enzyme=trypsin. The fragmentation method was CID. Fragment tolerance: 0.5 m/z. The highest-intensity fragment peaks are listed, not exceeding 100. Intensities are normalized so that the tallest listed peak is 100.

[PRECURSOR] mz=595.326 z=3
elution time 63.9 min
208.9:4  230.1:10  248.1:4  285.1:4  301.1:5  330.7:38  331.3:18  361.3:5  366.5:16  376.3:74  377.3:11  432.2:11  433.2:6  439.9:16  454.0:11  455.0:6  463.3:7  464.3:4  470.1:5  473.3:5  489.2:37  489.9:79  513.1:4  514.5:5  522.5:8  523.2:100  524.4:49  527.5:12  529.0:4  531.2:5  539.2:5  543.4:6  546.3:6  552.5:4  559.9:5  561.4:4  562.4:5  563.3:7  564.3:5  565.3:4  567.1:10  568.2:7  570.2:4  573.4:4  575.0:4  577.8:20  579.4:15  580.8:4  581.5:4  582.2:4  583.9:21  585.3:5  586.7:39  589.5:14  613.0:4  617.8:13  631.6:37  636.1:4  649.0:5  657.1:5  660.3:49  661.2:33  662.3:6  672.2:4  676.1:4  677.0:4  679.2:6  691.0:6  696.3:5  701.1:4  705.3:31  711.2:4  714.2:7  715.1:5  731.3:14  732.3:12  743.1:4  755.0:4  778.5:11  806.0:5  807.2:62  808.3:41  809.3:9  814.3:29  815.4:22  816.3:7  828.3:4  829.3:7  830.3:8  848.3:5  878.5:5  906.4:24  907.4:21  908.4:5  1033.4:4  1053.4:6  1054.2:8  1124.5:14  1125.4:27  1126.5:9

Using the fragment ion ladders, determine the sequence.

The precursor has m/z 595.326 and charge 3+, which gives a neutral mass of 1782.956 Da.

y series, C-terminal end first, starting from the mass of water plus a proton (19.018):
y1 376.3: +357.3 = K(+229.16)
y2 523.2: +146.9 = F
y3 660.3: +137.1 = H
y4 731.3: +71.0 = A
y5 878.5: +147.2 = F
Going from the last y ion to the whole peptide (MH+): 905.5 = a gap, not read here

Start at 1.007 (a proton) and follow the b series from the N-terminus:
b1 301.1: +300.1 = A with the terminal +229.16
b2 432.2: +131.1 = M
b? 807.2: +375.0 = a gap, not read here
b? 906.4: +99.2 = V
b? 1053.4: +147.0 = F
b? 1124.5: +71.1 = A
The gap from the last b ion to the whole peptide (MH+, less water) is 641.5, which corresponds to a gap, not read here

What the steps support is (tmt)-AM[375.0 Da]VFAHFK(tmt); they leave the rest open.

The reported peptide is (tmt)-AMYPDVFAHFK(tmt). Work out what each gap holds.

375.0: YPD, 375.143 by calculation
Peptide mass: 1782.953 Da (calculated).

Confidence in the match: secure, 99%
Assignments: 523.2: y(2), 376.3: y(1), 807.2: b(5), 660.3: y(3), 808.3: b(5) 13C, 330.7: y(3)++, 631.6: b(9)++, 489.2: y(6)++, 705.3: b(10)++, 906.4: b(6), 439.9: y(5)++, 589.5: parent-H2O+++, 1124.5: b(8), 731.3: y(4), 527.5: b(7)++, 377.3: y(1) 13C, 454.0: b(6)++, 432.2: b(2), 567.1: a(3), 1053.4: b(7), 878.5: y(5), 301.1: b(1)